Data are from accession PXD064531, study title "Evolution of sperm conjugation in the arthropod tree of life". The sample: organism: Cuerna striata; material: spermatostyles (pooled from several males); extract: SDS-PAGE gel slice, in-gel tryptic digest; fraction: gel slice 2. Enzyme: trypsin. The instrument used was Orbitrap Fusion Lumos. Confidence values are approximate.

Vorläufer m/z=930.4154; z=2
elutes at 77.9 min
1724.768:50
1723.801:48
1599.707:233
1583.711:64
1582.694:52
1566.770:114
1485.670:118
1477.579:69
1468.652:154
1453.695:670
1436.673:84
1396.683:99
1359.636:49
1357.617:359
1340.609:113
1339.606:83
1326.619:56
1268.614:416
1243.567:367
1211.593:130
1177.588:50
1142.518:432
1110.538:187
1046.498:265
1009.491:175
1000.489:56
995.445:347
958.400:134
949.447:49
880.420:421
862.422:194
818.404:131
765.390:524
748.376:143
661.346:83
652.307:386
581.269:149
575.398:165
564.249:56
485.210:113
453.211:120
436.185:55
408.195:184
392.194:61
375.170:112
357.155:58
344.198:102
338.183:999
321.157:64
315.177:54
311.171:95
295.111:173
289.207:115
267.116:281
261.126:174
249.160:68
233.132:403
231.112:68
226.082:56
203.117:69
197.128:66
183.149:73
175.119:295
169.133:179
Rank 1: M[Oxidation]INQNTFDDIAQDYR
Estimated probability: 0.99
Precursor mass error: +0.4 ppm
Bonds covered: 13 of 14
Source protein: Uncharacterized protein (g.24733, A0A1B6GIP3)
Residues whose order the peaks leave open: M1-I2
Assigned peaks:
175.119	y1
197.128	b2-64
233.132	a2
261.126	b2
311.171	b3-64
321.157	y2-17
338.183	y2
357.155	b3-18
375.170	b3
436.185	y3-17
453.211	y3
564.249	y4-17
581.269	y4
652.307	y5
765.390	y6
880.420	y7
995.445	y8
1142.518	y9
1243.567	y10
1339.606	y11-18
1340.609	y11-18 iso1
1357.617	y11
1468.652	y12-17
1485.670	y12
1582.694	y13-17
1583.711	y13-17 iso1
1599.707	y13